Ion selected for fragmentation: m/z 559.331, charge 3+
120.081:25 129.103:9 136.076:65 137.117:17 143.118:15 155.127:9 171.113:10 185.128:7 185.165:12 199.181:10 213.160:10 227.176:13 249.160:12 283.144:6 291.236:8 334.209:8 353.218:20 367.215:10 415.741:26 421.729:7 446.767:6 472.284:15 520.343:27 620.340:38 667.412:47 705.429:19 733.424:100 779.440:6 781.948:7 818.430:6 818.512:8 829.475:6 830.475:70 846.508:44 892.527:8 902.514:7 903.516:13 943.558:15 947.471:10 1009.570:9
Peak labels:
155.127: y1 +K(+8.01)
291.236: y2 +K(+8.01)
520.343: y4 +TQ
667.412: y5 +F
334.209: y5++
830.475: y6 +Y
415.741: y6++
943.558: y7 +I
472.284: y7++
781.948: y13++
620.340: b6
733.424: b7 +I
367.215: b7++
846.508: b8 +I
1009.570: b9 +Y
137.117: y1-H2O
829.475: b8-NH3
705.429: a7
818.512: a8
143.118: internal GI-CO
171.113: internal GI
199.181: internal II-CO
227.176: internal II
120.081: imm. F
136.076: imm. Y
Match: IDR(+10.01)PAGIIYFTQK(+8.01)K(+8.01) (0.99)
Mods: a heavy SILAC label on R3, a heavy SILAC label on K13 and a heavy SILAC label on K14 | Elemental formula: C59[13C]18H124N12[15N]8O20 | Cleavages seen: 8 of 13 | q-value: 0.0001 | Protein: GH11341p (Rpn5, Q9V3Z4) | Species: Drosophila melanogaster | Precursor neutral mass: 1674.971 Da

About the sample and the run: Organism of origin: Drosophila melanogaster. Conditions of this sample: strain: S2R+; material: cells; silac mix: Hakai knockdown (heavy) vs lacZ control knockdown (light), forward. The protease here was trypsin. The peptide ions were fragmented by HCD; the mass spectrometer was Q Exactive Plus.